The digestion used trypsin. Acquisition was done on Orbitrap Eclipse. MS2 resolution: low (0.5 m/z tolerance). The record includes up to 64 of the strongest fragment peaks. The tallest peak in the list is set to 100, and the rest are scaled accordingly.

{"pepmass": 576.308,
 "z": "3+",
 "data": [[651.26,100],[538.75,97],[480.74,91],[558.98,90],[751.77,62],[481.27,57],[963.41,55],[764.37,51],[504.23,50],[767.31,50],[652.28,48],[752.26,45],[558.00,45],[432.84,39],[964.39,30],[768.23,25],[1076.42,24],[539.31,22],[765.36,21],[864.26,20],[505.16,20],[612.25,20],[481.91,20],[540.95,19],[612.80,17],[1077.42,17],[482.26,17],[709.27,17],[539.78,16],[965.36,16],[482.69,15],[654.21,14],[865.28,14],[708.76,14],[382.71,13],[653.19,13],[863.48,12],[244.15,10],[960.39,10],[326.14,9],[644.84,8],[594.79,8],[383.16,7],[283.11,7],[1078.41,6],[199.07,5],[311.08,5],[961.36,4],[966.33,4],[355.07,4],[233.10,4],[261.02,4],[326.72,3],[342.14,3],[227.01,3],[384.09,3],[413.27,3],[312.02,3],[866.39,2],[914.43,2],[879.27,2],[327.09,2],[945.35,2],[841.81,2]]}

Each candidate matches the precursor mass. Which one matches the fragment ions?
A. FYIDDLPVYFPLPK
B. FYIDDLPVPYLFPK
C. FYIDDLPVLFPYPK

Pick C, FYIDDLPVLFPYPK. Number of matched b and y ions: 15 for A, 16 for B and 18 for C.

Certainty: near certain, 99%
Peaks accounted for:
227.01 → y2-17
244.15 → y2
283.11 → a2
311.08 → b2
326.14 → y5^2
382.71 → y6^2
432.84 → b7^2
480.74 → y8^2
504.23 → y4
505.16 → y4+i
538.75 → b9^2
594.79 → y10^2
612.25 → b10^2
651.26 → y5
654.21 → b5
709.27 → y12^2
764.37 → y6
765.36 → y6+i
767.31 → b6
768.23 → b6+i
863.48 → y7
864.26 → b7
865.28 → b7+i
960.39 → y8
961.36 → y8+i
963.41 → b8
964.39 → b8+i
1076.42 → b9
1077.42 → b9+i